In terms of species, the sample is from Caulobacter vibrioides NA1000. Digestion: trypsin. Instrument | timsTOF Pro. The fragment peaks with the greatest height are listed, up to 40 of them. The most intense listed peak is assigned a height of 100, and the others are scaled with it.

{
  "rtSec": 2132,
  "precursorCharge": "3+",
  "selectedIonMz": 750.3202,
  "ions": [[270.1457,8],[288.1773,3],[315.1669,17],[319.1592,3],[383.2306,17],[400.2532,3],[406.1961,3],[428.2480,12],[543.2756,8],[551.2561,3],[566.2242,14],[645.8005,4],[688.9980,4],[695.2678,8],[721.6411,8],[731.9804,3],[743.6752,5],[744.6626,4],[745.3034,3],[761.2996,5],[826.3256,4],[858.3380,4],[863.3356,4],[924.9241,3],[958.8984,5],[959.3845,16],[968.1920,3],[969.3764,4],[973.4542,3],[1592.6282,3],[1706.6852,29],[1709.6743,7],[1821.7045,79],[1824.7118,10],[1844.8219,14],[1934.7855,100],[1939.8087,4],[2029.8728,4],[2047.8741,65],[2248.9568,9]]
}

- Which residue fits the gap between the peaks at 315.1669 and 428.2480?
  The interval measures 113.0811 and matches leucine or isoleucine (L/I), residue mass 113.0841.

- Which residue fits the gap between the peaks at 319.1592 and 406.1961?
  The residue matching the gap of 87.0369 is serine (S), residue mass 87.0320.

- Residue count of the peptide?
  The peptide is 20 residues long.

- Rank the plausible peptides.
  SNLLDGGAHFYDTYEC(cam)SDGK, 0.99

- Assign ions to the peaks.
  315.1669 [b3], 319.1592 [y3], 400.2532 [a4], 406.1961 [y4], 428.2480 [b4], 543.2756 [b5], 566.2242 [y5], 645.8005 [b12^2], 695.2678 [y6], 761.2996 [y12^2], 858.3380 [y7], 958.8984 [y17-H2O^2], 959.3845 [y8], 1592.6282 [y13], 1706.6852 [y15], 1821.7045 [y16], 1934.7855 [y17], 2029.8728 [y18-H2O], 2047.8741 [y18], 2248.9568 [precursor]

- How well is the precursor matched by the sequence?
  Calculated m/z: 750.3199; error: +0.4 ppm.

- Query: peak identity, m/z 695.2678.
  The peak at m/z 695.2678 is assigned to y6, which represents the last 6 residues (ECSDGK), charge 1+.